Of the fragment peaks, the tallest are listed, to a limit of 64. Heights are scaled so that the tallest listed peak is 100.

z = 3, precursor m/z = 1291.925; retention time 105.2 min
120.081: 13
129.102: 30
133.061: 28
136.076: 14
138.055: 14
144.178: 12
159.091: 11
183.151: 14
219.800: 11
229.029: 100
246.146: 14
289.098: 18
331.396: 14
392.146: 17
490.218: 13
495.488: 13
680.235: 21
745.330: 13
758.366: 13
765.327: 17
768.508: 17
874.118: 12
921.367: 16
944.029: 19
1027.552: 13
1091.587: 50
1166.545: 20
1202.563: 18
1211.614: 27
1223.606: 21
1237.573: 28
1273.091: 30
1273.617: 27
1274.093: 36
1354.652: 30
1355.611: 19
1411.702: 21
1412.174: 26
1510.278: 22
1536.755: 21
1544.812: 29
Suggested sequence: KKSPLTIC(cam)YPEYAGSNTYEEAAAYIQC(cam)QFEDLN
ID confidence: strong
Theoretical neutral mass: 3872.7550 Da | Share of listed intensity explained: 36% | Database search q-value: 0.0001 | From protein: Guanine nucleotide-binding protein G(i) subunit alpha-1 (GNAI1, P63096) | Protein's organism: Homo sapiens | Observed mass: 3872.753 Da | Order not fixed by the main ion series: S3-I7, C8-Y9, P10-E20, I25-C27, Q28-F29, E30-D31
What each peak is:
b9 1091.587
b24²⁺ 1354.652
b23²⁺ 1273.091
b2²⁺ 129.102
y1 133.061
b22²⁺ 1237.573
b20²⁺ 1166.545
y6 765.327
internal FED 392.146
b7 768.508
y2 246.146
immonium Y 136.076
immonium F 120.081
y4 490.218

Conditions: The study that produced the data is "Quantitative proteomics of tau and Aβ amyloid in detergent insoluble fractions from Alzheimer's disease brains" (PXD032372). Species sampled: Homo sapiens. Experimental condition: material: frontal cortex; clinical group: Alzheimer's disease. The enzyme used for digestion was Lys-N. Precursors were fragmented using HCD; instrument: Orbitrap Eclipse.